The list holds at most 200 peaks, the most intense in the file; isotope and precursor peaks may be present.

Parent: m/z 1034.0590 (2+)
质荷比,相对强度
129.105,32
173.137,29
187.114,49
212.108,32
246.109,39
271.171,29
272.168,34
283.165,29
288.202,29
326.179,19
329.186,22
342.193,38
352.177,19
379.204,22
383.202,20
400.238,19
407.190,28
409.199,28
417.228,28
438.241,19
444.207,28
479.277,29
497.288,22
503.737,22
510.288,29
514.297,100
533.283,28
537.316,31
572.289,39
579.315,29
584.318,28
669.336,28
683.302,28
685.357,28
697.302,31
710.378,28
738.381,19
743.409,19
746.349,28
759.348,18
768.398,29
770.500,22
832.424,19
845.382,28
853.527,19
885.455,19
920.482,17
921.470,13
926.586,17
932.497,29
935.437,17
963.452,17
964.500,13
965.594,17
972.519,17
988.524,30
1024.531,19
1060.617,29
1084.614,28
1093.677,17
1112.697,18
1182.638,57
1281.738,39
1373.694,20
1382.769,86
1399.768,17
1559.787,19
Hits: {"AIGDTNITVVGNIVADPELR": "fairly high, 90%"}
Modified residues: none
Molecular formula: C89H151N25O31
Monoisotopic mass: 2066.1008 Da
Bonds covered: 5 of 19
From protein: Single-stranded DNA-binding protein (ssb, Q8NLG0)
Residues: 2-21
Measured neutral mass: 2066.103 Da
Fragment matches: 288.202: y2, 514.297: y4, 1182.638: y11, 1281.738: y12, 1382.769: y13, 685.357: b7, 885.455: b9, 271.171: y2-NH3, 533.283: y10-H2O 2+, 768.398: b8-H2O, 1024.531: b11-NH3, 444.207: internal-DTNI

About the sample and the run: The sample was sourced from Corynebacterium glutamicum ATCC 13032. Recorded for this sample: strain: ATCC 13032; genotype: wild type; material: cells; medium: glucose minimal medium; time: late exponential phase; treatment: regular iron; dose: 36 µM iron. Peptides were generated by digestion with trypsin. Instrument used: TripleTOF 6600.